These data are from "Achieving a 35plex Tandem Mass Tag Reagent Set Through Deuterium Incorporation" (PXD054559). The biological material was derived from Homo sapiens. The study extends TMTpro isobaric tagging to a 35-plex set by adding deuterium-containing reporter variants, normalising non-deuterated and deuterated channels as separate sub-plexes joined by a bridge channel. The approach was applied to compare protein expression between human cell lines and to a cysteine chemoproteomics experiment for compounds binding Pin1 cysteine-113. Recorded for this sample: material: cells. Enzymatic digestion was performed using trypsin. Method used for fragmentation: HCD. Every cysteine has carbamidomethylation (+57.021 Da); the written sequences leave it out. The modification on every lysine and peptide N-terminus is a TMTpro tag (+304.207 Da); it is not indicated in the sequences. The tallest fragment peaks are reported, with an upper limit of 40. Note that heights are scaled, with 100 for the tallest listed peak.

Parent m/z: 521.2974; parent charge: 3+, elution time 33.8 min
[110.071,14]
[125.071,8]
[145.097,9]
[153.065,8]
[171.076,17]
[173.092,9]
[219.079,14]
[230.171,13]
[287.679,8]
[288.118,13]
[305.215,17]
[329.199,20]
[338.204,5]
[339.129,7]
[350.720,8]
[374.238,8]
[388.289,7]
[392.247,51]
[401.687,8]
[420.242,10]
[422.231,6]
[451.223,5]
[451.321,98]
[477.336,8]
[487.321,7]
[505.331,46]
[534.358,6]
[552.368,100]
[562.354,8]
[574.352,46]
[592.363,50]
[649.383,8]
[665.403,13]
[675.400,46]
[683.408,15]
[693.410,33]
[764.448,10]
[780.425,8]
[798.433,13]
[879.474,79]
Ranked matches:
* SLSTADMTK (very strong, 99%)
Formula: C54[13C]14H118N12[15N]4O22S
Calculated mass: 1560.8678 Da
Precursor mass error: +1.6 ppm
Bonds covered: 8 of 8
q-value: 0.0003
Source protein: Cytosol aminopeptidase (LAP3, P28838)
Position in protein: 26-34
Species: Homo sapiens
Observed mass: 1560.870 Da
Stretches of unproven order: none
Peak assignments: 552.368: y2 | 451.321: y1 | 879.474: b6 | 392.247: b1 | 592.363: b3 | 505.331: b2 | 574.352: b3-H2O | 675.400: b4-H2O | 693.410: b4 | 305.215: tag ion | 683.408: y3 | 798.433: y4 | 665.403: y3-H2O | 288.118: internal TAD | 764.448: b5 | 173.092: internal TA | 145.097: internal TA-CO | 477.336: a2 | 780.425: y4-H2O | 487.321: b2-H2O | 534.358: y2-H2O